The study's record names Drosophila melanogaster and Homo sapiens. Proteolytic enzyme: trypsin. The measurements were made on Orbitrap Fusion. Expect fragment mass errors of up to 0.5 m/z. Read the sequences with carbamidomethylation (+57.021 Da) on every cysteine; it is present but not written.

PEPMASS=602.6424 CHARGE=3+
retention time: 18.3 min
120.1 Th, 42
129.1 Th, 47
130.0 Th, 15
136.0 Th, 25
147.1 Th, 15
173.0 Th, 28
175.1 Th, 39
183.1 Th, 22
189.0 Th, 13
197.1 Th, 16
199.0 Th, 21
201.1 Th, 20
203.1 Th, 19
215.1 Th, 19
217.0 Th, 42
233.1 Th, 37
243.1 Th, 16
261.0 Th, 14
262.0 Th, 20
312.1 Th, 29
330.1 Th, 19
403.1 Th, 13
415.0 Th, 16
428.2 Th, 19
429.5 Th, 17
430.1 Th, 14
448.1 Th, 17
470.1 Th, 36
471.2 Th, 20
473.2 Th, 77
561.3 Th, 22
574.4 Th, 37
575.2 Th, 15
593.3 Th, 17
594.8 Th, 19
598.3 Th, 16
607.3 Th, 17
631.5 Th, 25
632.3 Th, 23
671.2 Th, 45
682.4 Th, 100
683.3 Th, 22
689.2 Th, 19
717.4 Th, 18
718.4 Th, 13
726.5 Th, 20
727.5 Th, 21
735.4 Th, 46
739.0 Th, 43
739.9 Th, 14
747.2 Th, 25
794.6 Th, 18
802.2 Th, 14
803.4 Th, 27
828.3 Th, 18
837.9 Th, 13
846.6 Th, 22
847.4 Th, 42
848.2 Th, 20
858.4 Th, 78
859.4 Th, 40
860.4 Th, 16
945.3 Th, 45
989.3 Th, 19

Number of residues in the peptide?
15 amino acid residues.

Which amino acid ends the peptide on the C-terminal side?
The residue is arginine (R).

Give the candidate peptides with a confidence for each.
{"LSEITDCEPYKPVVR": 0.99}

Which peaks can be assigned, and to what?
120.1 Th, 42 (?)
129.1 Th, 47 (?)
130.0 Th, 15 (?)
136.0 Th, 25 (Imm-Y)
147.1 Th, 15 (?)
173.0 Th, 28 (a(2))
175.1 Th, 39 (y(1))
183.1 Th, 22 (?)
189.0 Th, 13 (?)
197.1 Th, 16 (?)
199.0 Th, 21 (?)
201.1 Th, 20 (b(2))
203.1 Th, 19 (?)
215.1 Th, 19 (?)
217.0 Th, 42 (?)
233.1 Th, 37 (?)
243.1 Th, 16 (?)
261.0 Th, 14 (?)
262.0 Th, 20 (?)
312.1 Th, 29 (b(3)-H2O)
330.1 Th, 19 (b(3))
403.1 Th, 13 (?)
415.0 Th, 16 (?)
428.2 Th, 19 (?)
429.5 Th, 17 (?)
430.1 Th, 14 (y(7) 2+)
448.1 Th, 17 (?)
470.1 Th, 36 (y(4))
471.2 Th, 20 (?)
473.2 Th, 77 (?)
561.3 Th, 22 (?)
574.4 Th, 37 (y(9) 2+)
575.2 Th, 15 (?)
593.3 Th, 17 (?)
594.8 Th, 19 (?)
598.3 Th, 16 (y(5))
607.3 Th, 17 (?)
631.5 Th, 25 (?)
632.3 Th, 23 (?)
671.2 Th, 45 (?)
682.4 Th, 100 (y(11) 2+)
683.3 Th, 22 (?)
689.2 Th, 19 (?)
717.4 Th, 18 (b(12) 2+)
718.4 Th, 13 (?)
726.5 Th, 20 (?)
727.5 Th, 21 (?)
735.4 Th, 46 (?)
739.0 Th, 43 (y(12) 2+)
739.9 Th, 14 (?)
747.2 Th, 25 (?)
794.6 Th, 18 (?)
802.2 Th, 14 (?)
803.4 Th, 27 (y(13) 2+)
828.3 Th, 18 (?)
837.9 Th, 13 (?)
846.6 Th, 22 (?)
847.4 Th, 42 (y(14) 2+)
848.2 Th, 20 (?)
858.4 Th, 78 (y(7))
859.4 Th, 40 (y(7) isotope)
860.4 Th, 16 (?)
945.3 Th, 45 (?)
989.3 Th, 19 (?)

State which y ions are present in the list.
y1, y4, y5, y7, y9, y11, y12, y13 and y14.

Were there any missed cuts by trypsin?
No missed sites.

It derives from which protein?
LD24381p1 (CG9684-RA, N0A2N3, Drosophila melanogaster), residues 525 to 539 (other genes whose proteins hold it: 1).